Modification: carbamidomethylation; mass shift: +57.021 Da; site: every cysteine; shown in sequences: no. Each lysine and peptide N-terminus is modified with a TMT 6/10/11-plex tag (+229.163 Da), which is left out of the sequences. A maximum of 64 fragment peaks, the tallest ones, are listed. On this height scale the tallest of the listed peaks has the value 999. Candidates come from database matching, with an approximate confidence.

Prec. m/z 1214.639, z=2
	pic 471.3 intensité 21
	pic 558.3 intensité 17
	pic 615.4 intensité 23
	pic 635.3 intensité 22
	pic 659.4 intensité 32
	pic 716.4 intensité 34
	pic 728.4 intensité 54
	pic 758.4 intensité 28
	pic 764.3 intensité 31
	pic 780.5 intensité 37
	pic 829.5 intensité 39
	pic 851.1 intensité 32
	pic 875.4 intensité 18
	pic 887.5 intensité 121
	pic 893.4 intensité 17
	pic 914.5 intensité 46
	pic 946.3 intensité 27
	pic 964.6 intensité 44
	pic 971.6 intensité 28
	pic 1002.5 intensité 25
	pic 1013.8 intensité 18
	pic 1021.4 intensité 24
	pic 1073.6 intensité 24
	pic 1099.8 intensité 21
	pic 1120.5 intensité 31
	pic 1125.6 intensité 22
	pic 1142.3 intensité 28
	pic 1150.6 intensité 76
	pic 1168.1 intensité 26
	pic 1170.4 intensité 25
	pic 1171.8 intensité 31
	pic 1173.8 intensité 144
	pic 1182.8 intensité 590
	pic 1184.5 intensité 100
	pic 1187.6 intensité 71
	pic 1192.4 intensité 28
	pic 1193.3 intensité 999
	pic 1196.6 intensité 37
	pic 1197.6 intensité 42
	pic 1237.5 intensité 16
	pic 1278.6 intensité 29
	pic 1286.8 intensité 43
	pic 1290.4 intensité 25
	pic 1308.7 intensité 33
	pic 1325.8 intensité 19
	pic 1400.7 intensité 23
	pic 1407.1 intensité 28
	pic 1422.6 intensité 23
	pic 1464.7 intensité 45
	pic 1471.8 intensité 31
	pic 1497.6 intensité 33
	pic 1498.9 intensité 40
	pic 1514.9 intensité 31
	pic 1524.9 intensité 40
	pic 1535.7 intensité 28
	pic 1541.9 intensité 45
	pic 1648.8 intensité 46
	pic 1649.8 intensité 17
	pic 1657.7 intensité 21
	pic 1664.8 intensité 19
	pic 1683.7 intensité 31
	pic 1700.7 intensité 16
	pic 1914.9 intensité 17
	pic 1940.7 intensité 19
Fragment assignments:
- 764.3: b4
- 780.5: y5
- 893.4: y6
- 964.6: b6
- 1021.4: b7
- 1120.5: y8
- 1150.6: b8
- 1173.8: y9-H2O
- 1237.5: b9
- 1278.6: y10
- 1308.7: b10
- 1422.6: b11
- 1464.7: y12
- 1535.7: b12
- 1648.8: b13
- 1649.8: b13 M+1
Possible identities:
1. YIEESIGESANLLGAM(+15.99)EK | very strong
Modified residues: oxidation on M16 | Calculated monoisotopic mass: 2427.2609 Da | Bonds covered: 9 of 17 | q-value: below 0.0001 | Precursor neutral mass: 2427.263 Da | Order taken from the database: Y1-E4, S5-I6, G14-K18

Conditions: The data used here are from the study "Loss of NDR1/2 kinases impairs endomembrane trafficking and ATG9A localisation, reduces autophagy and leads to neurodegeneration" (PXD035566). This one is from Mus musculus. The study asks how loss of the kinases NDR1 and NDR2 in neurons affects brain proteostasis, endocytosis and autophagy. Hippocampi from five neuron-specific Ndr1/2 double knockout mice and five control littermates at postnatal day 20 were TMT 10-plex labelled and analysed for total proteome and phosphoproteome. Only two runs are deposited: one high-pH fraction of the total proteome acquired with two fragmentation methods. Sample conditions: strain: C57BL/6J background; material: hippocampus; time: postnatal day 20; extract: total proteome (phospho-enrichment flow-through), high-pH reversed-phase fraction; tmt mix: 5 control and 5 Ndr1/2 double knockout hippocampi; fraction: high-pH fraction 4. The enzyme used for digestion was trypsin. Peptides were fragmented with CID and the spectra were recorded on Orbitrap Eclipse. Expect fragment mass errors of up to 0.5 m/z.